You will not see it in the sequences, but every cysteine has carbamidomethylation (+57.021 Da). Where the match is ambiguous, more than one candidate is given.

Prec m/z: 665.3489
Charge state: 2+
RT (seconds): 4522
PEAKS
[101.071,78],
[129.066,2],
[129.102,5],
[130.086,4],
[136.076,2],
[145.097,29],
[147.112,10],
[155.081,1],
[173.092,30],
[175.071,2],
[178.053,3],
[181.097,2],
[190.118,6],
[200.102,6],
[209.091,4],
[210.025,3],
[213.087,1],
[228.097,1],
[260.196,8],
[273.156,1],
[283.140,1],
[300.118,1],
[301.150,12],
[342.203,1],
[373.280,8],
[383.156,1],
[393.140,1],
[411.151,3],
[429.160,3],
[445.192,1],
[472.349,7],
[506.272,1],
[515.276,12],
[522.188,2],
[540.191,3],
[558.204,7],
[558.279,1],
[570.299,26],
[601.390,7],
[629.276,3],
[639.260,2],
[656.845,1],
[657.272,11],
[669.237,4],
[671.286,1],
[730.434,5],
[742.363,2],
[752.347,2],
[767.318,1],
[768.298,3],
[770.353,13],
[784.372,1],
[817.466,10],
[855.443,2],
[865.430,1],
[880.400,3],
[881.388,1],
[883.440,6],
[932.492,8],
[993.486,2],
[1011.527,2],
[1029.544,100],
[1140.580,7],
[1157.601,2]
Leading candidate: TAQPDSEEVLLK - high, 99%
Modified residues: none; Mass error: +0.7 ppm; Matched intensity: 83%; Bond coverage: 10 of 11; Measured neutral mass: 1328.683 Da; Stretches of unproven order: T1-A2
Interpreted peaks: y1 (147.112); y2 (260.196); y3 (373.280); y4 (472.349); y5 (601.390); y6 (730.434); y7 (817.466); y8 (932.492); y9 (1029.544); y9^2+ (515.276); y10 (1157.601); b2 (173.092); b3 (301.150); y1-H2O (129.102); y1-NH3 (130.086); y9-H2O (1011.527); y9-H2O^2+ (506.272); y10-NH3 (1140.580); y10-H2O^2+ (570.299); b2-H2O (155.081); b3-H2O (283.140); a2 (145.097); a3 (273.156); int. AQ (200.102); int. PD (213.087); int. PDS (300.118); int. EVL (342.203); int. PDSE (429.160); int. SEEV (445.192); int. PDSEE (558.204); int. PDSEEV (657.272); imm(Q) (101.071)

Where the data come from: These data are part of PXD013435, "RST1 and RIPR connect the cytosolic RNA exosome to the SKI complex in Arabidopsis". The sample was sourced from Arabidopsis thaliana. Flower buds lysed in Tris/NaCl/Triton buffer; anti-GFP (or anti-HA control) magnetic microbead IP on MACS columns; on-bead elution, trypsin digestion; nanoLC-MS/MS on EASY-nLC 1000 with Q Exactive Plus. Sample details: strain: Col-0; material: flower buds. The digesting enzyme was trypsin.